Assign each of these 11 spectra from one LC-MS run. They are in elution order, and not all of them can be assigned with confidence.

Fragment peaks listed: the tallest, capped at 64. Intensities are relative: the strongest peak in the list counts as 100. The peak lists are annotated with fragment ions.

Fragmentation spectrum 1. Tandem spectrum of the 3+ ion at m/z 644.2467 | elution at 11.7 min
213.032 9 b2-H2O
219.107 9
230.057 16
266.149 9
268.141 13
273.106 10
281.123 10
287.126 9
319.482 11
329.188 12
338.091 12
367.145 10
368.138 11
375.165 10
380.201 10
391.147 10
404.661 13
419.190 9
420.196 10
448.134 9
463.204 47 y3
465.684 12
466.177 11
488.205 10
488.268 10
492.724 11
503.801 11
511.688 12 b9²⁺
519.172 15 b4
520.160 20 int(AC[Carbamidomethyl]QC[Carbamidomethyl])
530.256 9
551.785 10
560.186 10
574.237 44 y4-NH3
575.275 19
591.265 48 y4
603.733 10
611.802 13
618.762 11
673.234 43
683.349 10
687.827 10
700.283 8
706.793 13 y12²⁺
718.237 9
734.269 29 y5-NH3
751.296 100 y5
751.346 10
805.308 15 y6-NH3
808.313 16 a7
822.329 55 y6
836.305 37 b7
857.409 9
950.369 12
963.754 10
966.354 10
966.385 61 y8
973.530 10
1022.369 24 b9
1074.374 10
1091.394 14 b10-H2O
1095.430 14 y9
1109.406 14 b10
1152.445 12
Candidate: C[Pyro-carbamidomethyl]SC[Carbamidomethyl]KPGYEGSAC[Carbamidomethyl]QC[Carbamidomethyl]QR (0.75)

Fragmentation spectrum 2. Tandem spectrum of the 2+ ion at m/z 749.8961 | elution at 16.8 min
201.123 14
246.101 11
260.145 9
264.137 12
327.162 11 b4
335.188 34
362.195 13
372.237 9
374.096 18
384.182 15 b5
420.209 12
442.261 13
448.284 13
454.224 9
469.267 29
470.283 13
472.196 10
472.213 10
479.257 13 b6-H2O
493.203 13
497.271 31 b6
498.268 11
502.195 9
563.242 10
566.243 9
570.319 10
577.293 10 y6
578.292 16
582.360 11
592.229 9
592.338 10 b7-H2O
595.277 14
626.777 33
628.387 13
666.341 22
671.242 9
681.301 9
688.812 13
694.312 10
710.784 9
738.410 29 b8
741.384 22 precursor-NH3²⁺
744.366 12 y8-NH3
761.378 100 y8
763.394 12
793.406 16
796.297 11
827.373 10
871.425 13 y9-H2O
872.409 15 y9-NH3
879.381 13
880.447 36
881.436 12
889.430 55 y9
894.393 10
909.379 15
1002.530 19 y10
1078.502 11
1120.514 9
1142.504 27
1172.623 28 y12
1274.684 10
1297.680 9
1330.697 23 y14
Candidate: PAGTGLLQPSGGTQSK (0.90)
PTMs: none
Elemental formula: C63H107N19O23
Error: -0.7 ppm
Intensity explained: 38%
Bond coverage: 7 of 15
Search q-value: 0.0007
Species: Mus musculus

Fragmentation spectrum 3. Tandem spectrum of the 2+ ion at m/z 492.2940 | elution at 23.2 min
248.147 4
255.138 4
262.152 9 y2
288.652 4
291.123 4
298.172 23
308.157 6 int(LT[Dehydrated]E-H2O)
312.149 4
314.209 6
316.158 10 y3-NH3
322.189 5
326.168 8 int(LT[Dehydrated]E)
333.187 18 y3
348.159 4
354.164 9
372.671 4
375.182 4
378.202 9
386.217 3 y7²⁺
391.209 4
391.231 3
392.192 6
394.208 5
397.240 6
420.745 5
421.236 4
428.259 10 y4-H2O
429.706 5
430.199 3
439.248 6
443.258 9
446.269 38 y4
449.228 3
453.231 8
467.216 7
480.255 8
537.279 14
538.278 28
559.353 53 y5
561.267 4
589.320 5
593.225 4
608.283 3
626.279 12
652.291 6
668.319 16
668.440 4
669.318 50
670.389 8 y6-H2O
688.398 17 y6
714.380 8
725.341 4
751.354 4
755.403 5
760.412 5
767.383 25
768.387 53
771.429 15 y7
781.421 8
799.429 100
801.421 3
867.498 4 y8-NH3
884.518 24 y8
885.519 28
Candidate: VLT[Dehydrated]EIIASR (0.85); else VLTE[Dehydrated]IIASR (0.05)
PTMs: dehydration on T3
Elemental formula: C44H78N12O13
Error: -7.8 ppm
Intensity explained: 29%
Bond coverage: 7 of 8
Species: Mus musculus

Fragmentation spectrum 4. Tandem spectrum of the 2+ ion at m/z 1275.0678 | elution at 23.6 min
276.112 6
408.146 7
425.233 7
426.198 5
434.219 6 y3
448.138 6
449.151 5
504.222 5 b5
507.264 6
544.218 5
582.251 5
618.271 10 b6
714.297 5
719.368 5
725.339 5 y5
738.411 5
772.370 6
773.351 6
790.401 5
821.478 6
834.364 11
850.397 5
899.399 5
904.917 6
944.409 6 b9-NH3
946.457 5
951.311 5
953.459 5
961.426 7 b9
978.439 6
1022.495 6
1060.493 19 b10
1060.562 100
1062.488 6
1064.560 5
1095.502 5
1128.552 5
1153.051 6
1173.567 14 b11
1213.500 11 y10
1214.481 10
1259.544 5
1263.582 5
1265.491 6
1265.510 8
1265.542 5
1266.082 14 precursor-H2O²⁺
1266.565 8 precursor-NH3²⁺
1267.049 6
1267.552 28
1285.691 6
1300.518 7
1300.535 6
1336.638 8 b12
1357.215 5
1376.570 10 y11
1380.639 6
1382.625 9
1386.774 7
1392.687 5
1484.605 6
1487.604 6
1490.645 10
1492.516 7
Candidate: TSSDLNSQQVLYSDNN[Deamidated]GYQMQR (0.55); else TSSDLNSQQVLYSDN[Deamidated]NGYQMQR (0.15)

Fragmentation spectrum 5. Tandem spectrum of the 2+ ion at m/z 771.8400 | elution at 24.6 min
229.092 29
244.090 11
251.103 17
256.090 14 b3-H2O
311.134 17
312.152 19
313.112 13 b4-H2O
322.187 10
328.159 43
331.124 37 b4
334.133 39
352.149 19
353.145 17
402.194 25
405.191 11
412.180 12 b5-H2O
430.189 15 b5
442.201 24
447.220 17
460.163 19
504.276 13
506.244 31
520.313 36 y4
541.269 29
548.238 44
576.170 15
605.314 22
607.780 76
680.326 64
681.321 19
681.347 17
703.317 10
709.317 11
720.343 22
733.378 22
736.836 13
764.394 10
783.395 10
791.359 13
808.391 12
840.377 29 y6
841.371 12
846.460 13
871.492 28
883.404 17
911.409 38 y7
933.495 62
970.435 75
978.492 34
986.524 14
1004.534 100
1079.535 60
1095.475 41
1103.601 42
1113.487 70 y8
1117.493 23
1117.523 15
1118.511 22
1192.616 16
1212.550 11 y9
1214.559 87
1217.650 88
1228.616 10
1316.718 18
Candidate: DSAGVW[Oxidation]AC[Carbamidomethyl]C[Carbamidomethyl]PYLK (0.40)

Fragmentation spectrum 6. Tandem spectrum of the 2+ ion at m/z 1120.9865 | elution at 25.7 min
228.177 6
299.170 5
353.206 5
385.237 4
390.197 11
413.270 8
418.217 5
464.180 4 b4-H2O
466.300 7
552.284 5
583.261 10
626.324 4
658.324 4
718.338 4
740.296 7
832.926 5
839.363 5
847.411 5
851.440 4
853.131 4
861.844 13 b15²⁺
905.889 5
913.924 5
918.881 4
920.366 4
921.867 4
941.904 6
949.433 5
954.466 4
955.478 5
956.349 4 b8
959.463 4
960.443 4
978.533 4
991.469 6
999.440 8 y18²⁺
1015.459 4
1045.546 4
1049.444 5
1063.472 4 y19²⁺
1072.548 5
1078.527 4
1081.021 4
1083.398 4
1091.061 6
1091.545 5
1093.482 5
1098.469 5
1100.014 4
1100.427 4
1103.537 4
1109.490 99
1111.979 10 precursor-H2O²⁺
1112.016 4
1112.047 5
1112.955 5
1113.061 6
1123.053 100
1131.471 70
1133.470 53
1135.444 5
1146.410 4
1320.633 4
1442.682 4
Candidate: DQTHQEGC[Carbamidomethyl]C[Carbamidomethyl]GSLAN[Deamidated]YLTSAK (0.25); else DQTHQEGC[Carbamidomethyl]C[Carbamidomethyl]GSLANYLTSAK as its M+1 isotope (0.15); else DQTHQ[Deamidated]EGC[Carbamidomethyl]C[Carbamidomethyl]GSLANYLTSAK (0.05)

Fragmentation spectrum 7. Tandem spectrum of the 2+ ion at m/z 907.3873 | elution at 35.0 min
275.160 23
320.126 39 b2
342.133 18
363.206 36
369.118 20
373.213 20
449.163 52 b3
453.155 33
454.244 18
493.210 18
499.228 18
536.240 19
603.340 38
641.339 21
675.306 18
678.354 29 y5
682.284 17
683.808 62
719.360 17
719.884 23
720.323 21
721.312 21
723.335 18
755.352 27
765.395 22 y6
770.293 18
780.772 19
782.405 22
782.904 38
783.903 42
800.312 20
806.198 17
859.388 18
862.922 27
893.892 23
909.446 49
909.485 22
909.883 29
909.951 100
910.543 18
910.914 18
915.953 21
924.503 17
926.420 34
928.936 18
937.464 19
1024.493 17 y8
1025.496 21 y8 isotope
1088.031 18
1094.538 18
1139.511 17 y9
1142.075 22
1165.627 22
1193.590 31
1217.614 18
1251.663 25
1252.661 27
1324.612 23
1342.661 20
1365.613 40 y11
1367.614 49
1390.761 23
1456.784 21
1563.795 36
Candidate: TW[Dioxidation]EPEDVC[Carbamidomethyl]SFLENR (0.40)

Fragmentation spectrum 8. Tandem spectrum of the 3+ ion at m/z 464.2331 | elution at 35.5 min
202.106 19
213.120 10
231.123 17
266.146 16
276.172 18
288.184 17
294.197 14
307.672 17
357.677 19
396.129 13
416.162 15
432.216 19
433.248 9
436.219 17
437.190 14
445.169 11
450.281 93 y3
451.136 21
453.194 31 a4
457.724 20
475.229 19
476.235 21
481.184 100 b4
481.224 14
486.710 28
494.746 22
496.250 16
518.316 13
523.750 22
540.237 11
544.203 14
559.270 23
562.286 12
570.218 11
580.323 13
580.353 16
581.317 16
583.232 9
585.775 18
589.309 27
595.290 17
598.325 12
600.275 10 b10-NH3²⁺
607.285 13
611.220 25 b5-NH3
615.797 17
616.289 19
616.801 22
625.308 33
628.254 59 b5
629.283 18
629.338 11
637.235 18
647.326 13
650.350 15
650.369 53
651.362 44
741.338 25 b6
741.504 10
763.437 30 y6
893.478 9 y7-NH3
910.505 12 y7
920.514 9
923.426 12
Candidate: M[Oxidation]VN[Ammonia-loss]HFIAEFKR (0.30)

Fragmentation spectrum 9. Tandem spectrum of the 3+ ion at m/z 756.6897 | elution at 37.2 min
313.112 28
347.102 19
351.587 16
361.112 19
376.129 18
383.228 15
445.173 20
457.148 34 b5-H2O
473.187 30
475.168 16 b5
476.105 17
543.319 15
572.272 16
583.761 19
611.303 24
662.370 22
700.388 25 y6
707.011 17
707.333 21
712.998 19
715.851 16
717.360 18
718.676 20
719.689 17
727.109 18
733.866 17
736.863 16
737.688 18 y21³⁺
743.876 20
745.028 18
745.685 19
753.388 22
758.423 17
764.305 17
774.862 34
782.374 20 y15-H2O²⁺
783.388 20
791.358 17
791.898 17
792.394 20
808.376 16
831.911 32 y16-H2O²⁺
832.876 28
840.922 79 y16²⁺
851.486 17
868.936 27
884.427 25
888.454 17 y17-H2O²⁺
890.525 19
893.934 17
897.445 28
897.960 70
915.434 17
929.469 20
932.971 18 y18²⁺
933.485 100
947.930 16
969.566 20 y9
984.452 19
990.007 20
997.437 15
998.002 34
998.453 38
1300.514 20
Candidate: GGC[Carbamidomethyl]EAIVDTGTSLLVGPVEEVK, carrying a calcium ion in place of two protons (+37.947 Da) at an undetermined site (0.35)

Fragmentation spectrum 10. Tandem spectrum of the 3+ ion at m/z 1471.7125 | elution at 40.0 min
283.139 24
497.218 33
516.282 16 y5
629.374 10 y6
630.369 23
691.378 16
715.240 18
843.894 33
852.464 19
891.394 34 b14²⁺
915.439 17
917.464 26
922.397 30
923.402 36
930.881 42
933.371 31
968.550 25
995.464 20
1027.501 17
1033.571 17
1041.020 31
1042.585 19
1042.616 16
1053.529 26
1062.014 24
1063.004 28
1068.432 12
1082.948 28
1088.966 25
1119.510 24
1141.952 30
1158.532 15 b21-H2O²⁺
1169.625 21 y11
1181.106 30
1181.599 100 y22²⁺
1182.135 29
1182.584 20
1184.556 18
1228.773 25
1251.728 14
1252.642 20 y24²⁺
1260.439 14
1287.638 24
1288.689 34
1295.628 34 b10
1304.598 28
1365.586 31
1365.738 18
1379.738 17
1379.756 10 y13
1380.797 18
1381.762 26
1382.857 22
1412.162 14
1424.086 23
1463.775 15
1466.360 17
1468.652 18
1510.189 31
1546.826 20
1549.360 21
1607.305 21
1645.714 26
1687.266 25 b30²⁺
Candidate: SYVFYLHQQEQETQGAAAPANPEMDN[Deamidated]LPLEPNSILGQVGR (0.25); else SYVFYLHQQEQETQGAAAPAN[Deamidated]PEMDNLPLEPNSILGQVGR (0.15); else SYVFYLHQQEQETQGAAAPANPEMDNLPLEPNSILGQVGR as its M+1 isotope (0.15)

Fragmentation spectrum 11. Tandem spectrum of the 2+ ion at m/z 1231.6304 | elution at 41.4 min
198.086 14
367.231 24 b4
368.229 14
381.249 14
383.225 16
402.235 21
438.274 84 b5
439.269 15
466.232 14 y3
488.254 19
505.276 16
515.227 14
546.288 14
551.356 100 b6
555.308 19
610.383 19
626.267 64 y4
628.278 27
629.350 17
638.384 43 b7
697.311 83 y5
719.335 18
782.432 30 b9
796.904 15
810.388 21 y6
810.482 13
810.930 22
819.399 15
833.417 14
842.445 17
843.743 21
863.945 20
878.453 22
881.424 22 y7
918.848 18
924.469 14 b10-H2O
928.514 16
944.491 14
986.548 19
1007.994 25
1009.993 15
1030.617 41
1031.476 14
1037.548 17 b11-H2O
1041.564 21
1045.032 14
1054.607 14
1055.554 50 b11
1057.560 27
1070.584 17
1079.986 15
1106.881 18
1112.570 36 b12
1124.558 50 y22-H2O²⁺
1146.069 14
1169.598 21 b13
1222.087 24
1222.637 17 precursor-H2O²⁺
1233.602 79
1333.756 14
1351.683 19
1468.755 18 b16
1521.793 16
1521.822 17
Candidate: PVVAAISGSC[Carbamidomethyl]LGGGLELAIAC[Carbamidomethyl]QYR (0.99)
PTMs: carbamidomethylation on C10 and carbamidomethylation on C21
Elemental formula: C106H176N30O33S2
Error: +0.2 ppm
Intensity explained: 44%
Bond coverage: 14 of 23
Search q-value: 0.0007
Species: Mus musculus

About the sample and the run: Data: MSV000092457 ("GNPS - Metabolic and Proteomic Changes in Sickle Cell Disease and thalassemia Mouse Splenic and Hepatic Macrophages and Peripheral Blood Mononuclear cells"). Source organism: Mus musculus. The study asks how macrophage metabolism and proteome are reprogrammed in two mouse models of beta-globin disorders: Berkeley sickle cell mice (Berk-ss) and beta-thalassemia mice (Hbbth3/+). Both are compared with background C57BL6/J mice. Spleen macrophages, liver macrophages and peripheral blood mononuclear cells were profiled by metabolomics and proteomics. Recorded for this sample: material: spleen macrophages; health: beta-thalassemia; genotype: Hbbth3/+ (heterozygous beta1/beta2 globin deletion). The digestion used trypsin. The peptides were measured on timsTOF Pro 2.